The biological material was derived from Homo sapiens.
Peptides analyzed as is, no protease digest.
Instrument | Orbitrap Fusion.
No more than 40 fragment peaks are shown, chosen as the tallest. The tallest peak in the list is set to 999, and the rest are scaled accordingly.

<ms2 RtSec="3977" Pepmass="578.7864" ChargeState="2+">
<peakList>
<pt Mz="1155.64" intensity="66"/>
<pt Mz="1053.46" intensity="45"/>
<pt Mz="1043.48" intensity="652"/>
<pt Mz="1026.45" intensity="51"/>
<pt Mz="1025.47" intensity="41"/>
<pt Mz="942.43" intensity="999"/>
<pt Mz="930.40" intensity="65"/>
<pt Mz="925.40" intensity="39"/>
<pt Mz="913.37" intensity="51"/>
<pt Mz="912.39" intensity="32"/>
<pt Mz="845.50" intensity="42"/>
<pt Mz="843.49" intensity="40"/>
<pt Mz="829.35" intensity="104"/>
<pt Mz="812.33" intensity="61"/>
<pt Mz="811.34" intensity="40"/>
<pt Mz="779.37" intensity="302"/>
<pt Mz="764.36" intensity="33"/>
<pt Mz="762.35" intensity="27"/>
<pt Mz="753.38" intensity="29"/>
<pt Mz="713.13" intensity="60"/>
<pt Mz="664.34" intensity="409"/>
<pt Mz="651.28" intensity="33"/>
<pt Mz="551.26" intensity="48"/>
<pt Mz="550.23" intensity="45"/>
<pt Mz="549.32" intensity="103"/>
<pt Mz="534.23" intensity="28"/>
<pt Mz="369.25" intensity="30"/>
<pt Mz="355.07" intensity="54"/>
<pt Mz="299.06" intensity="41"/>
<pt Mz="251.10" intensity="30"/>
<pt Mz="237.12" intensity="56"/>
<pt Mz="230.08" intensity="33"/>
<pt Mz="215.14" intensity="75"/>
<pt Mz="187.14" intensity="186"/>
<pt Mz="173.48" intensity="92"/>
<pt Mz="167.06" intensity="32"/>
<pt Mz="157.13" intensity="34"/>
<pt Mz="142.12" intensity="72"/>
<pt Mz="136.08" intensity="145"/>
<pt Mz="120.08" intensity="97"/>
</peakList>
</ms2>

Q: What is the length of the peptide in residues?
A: Residues: 9.

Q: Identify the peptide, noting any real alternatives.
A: {"ITYDDRFNL": "high"}

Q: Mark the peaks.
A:
y4 549.32
y5 +D 664.34
y6 +D 779.37
y7 +Y 942.43
y8 +T 1043.48
b2 +IT 215.14
b6 764.36
b8 +FN 1025.47
y6-17 762.35
y7-17 925.40
y8-17 1026.45
a2 187.14
DDRF internal 534.23
YDDR internal 550.23
imm Y 136.08

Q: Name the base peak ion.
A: Ion y7 is the peak at m/z 942.43: the last 7 residues (YDDRFNL), charge 1+.

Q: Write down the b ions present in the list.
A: b2, b6 and b8.

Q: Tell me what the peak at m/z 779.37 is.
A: It is y6 at m/z 779.37: the last 6 residues (DDRFNL), charge 1+.